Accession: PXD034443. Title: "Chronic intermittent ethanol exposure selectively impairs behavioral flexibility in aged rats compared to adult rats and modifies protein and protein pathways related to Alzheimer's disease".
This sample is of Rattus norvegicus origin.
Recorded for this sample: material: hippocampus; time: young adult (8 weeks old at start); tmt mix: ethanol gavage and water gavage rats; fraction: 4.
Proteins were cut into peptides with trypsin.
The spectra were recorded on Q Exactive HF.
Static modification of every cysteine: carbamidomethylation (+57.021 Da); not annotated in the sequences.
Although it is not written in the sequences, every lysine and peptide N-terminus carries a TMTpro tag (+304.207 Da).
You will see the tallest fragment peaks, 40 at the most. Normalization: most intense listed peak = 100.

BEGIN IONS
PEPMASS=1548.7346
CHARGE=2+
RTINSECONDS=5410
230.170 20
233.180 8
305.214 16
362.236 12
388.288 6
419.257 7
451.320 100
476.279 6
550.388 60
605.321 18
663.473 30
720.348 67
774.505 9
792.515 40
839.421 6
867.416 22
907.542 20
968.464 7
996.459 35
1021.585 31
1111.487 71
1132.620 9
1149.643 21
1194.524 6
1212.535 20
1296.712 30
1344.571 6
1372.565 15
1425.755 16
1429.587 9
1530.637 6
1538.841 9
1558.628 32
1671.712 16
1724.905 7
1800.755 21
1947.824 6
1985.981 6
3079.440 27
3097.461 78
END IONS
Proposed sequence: GGGEDFEDTCGELEFQNDEIVK
Chance of being right: 99%
Modifications: only the fixed ones
Precursor mass error: +0.6 ppm
Explained intensity: 85%
Bond coverage: 21 of 21
Neutral mass: 3095.455 Da
Fragment annotation: 305.21 cleaved tag | 362.24 b1 | 419.26 b2 | 451.32 y1 | 476.28 b3 | 550.39 y2 | 605.32 b4 | 663.47 y3 | 720.35 b5 | 774.51 y4-H2O | 792.52 y4 | 839.42 a6 | 867.42 b6 | 907.54 y5 | 968.46 a7 | 996.46 b7 | 1021.59 y6 | 1111.49 b8 | 1132.62 y7-NH3 | 1149.64 y7 | 1194.52 b9-H2O | 1212.54 b9 | 1296.71 y8 | 1344.57 a10 | 1372.57 b10 | 1425.76 y9 | 1429.59 b11 | 1530.64 a12 | 1538.84 y10 | 1558.63 b12 | 1671.71 b13 | 1724.91 y12 | 1800.76 b14 | 1947.82 b15 | 1985.98 y14